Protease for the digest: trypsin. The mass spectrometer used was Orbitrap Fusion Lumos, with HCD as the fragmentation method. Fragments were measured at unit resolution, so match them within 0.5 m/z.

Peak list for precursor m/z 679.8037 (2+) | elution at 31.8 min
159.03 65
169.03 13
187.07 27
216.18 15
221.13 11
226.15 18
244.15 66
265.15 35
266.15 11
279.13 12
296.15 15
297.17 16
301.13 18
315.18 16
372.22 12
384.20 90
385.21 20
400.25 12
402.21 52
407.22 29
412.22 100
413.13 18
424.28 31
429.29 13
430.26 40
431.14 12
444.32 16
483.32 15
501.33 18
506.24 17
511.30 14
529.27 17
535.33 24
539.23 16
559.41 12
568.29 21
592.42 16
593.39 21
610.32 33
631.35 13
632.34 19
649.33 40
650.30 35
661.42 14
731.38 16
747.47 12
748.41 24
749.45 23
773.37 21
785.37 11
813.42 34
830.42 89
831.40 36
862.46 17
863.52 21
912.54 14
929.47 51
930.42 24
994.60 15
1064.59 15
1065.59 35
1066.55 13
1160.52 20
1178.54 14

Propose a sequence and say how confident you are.
EGGWVGYADKNY
Assignment confidence: confident
Also possible: nothing close

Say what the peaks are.
169.03 (b2-H2O), 187.07 (b2), 216.18 (a3), 226.15 (b3-H2O), 244.15 (b3), 279.13 (y2-NH3), 296.15 (y2), 402.21 (a4), 407.22 (y3-NH3), 412.22 (b4-H2O), 413.13 (b4-H2O isotope), 424.28 (y3), 430.26 (b4), 431.14 (b4 isotope), 501.33 (a5), 511.30 (b5-H2O), 529.27 (b5), 539.23 (y4), 568.29 (b6-H2O), 610.32 (y5), 731.38 (b7-H2O), 773.37 (y6), 813.42 (y7-NH3), 830.42 (y7), 831.40 (y7 isotope), 929.47 (y8), 930.42 (y8 isotope), 1160.52 (b11-NH3)

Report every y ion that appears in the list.
y2, y3, y4, y5, y6, y7 and y8.